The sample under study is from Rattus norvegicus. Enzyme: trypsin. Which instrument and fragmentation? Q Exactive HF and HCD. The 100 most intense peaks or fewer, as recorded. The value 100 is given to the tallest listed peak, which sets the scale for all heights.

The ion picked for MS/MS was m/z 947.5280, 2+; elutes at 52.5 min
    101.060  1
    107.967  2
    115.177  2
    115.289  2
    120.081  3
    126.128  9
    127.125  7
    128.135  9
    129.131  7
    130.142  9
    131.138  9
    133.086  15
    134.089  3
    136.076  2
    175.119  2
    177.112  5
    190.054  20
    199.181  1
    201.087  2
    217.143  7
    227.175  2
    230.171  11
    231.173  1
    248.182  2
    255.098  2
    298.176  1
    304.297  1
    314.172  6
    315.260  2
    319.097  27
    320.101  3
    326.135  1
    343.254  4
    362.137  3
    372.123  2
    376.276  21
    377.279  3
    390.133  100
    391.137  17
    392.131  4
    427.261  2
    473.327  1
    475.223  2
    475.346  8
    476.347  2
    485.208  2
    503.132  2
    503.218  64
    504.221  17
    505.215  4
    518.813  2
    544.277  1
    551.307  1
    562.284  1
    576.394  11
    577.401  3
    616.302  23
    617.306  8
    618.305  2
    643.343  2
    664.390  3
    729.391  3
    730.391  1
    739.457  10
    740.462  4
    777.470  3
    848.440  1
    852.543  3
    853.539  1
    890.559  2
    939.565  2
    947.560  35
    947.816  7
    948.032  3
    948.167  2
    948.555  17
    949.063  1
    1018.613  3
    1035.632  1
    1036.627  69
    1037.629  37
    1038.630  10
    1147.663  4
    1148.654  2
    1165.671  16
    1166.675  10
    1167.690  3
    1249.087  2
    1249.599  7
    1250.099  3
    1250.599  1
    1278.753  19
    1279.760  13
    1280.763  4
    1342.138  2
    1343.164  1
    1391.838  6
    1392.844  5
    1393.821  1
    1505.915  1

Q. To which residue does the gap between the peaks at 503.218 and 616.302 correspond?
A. The separation is 113.084, consistent with leucine or isoleucine (L/I) at residue mass 113.084.

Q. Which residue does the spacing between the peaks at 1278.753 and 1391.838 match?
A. The spacing comes out at 113.085. That corresponds to leucine or isoleucine (L/I), residue mass 113.084.

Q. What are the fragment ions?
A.
  126.13 tag reporter
  127.13 tag reporter
  128.14 tag reporter
  129.13 tag reporter
  130.14 tag reporter
  131.14 tag reporter
  136.08 immonium Y
  190.05 b1
  199.18 internal LI-CO
  201.09 internal EA
  227.18 internal LI
  230.17 intact tag
  231.17 intact tag isotope
  255.10 b2-CH4SO
  298.18 internal PSL
  314.17 internal EAL
  319.10 b2
  320.10 b2 isotope
  326.14 b3-CH4SO
  362.14 a3
  372.12 b3-H2O
  376.28 y1
  377.28 y1 isotope
  390.13 b3
  391.14 b3 isotope
  475.22 a4
  475.35 y2
  476.35 y2 isotope
  485.21 b4-H2O
  503.22 b4
  504.22 b4 isotope
  518.81 y7++
  562.28 internal PSLYT
  576.39 y3
  577.40 y3 isotope
  616.30 b5
  617.31 b5 isotope
  618.31 b5 2nd isotope
  729.39 b6
  730.39 b6 isotope
  739.46 y4
  740.46 y4 isotope
  852.54 y5
  939.57 y6
  1018.61 y7-H2O
  1036.63 y7
  1037.63 y7 isotope
  1038.63 y7 2nd isotope
  1147.66 y8-H2O
  1165.67 y8
  1166.68 y8 isotope
  1278.75 y9
  1279.76 y9 isotope
  1280.76 y9 2nd isotope
  1391.84 y10
  1392.84 y10 isotope

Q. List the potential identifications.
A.
* [Acetyl]-M[Oxidation]EALILEPSLYTVK[TMT6plex] (confidence 0.99)

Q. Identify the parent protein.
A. Coatomer subunit zeta (Copz1, A0A8I6A7F9), residues 1 to 14.